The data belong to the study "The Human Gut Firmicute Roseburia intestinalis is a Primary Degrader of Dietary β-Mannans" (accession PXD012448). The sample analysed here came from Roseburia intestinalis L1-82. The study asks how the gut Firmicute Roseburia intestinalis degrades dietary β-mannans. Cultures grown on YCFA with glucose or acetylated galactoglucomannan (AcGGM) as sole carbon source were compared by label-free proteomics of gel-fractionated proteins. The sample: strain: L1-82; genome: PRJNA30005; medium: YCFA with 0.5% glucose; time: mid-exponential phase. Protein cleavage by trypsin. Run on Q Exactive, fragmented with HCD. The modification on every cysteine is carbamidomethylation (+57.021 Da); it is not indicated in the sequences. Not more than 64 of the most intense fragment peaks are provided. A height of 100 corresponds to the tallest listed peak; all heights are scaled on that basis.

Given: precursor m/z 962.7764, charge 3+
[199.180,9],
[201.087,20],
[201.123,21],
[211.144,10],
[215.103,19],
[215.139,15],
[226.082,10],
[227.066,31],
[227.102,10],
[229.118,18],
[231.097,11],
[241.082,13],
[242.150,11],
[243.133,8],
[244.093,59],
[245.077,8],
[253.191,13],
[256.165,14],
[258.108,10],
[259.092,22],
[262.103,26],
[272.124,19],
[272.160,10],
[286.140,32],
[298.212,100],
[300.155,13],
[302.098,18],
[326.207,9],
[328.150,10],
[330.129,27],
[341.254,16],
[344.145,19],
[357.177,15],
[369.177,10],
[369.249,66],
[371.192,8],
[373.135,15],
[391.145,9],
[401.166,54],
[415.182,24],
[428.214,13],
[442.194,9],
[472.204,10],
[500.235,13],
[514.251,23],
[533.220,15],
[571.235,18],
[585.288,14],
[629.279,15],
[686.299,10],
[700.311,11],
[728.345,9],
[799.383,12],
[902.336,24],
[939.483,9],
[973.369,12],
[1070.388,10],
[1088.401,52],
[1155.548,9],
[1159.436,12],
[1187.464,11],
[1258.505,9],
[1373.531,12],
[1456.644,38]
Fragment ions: int AVA 242.150, y(2)-H2O 244.093, y(2)-NH3 245.077, y(2) 262.103, int AAE 272.124, int ADV 286.140, b(3) 298.212, int IDA 300.155, int DAD 302.098, int PET 328.150, int DVD 330.129, a(4) 341.254, int DID 344.145, int ADVA 357.177, b(4) 369.249, int VAAE 371.192, y(3)-H2O 373.135, y(3) 391.145, int DADV 401.166, int DIDA 415.182, int PETN 442.194, y(5) 533.220, int PETNE 571.235, y(7)-NH3 686.299, b(9) 939.483, b(11) 1155.548, b(14) 1456.644
Best hit: ALLAPETNESEDADVADVDIDAVAAEEN
Estimated probability: 90%
Mods: none | Formula: C119H188N30O53 | Precursor error: +4.7 ppm | Explained intensity: 55% | Bonds covered: 8 of 27 | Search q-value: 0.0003 | Protein match: 30S ribosomal protein S1 (rps1, C7GDH9) | Species: Roseburia intestinalis | Observed mass: 2885.307 Da | Residues the ladder does not order: A1-L3, P5-E9, S10-E11, D12-D14, V15-V23, E27-N28